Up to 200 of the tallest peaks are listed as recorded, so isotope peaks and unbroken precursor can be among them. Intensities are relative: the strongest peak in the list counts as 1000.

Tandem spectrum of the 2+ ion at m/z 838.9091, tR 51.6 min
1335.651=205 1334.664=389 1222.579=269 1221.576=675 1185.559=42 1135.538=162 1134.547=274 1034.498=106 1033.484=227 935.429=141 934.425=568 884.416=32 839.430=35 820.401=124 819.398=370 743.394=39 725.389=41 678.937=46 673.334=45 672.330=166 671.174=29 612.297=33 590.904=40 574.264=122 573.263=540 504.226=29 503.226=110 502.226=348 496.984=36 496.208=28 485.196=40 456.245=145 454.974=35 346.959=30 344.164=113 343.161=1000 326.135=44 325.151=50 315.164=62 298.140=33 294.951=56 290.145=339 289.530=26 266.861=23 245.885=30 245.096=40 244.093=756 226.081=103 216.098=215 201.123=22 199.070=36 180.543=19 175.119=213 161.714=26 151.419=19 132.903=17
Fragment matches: 175.119 y1; 201.123 int LS; 216.098 a2; 226.081 b2-H2O; 244.093 b2; 245.096 b2+i; 290.145 y2; 315.164 a3; 325.151 b3-H2O; 326.135 b3-NH3; 343.161 b3; 344.164 b3+i; 456.245 b4; 485.196 y4-NH3; 502.226 y4; 503.226 y4+i; 504.226 y4+2i; 573.263 y5; 574.264 y5+i; 672.330 y6; 673.334 y6+i; 725.389 b7-H2O; 743.394 b7; 819.398 y7; 820.401 y7+i; 934.425 y8; 935.429 y8+i; 1033.484 y9; 1134.547 y10; 1221.576 y11; 1222.579 y11+i; 1334.664 y12
Top candidate: NEVLSTVDFVAPDDR, 0.99
Molecular formula: C72H113N19O27; Matched intensity: 87%; Bond coverage: 12 of 14; Protein match: tRNA-dihydrouridine(20) synthase [NAD(P)+]-like (DUS2, Q9NX74); Protein positions: 57-71; Order not fixed by the main ion series: N1-E2, P12-D13

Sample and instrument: The biological source of the sample is Homo sapiens. The fragments were produced by HCD.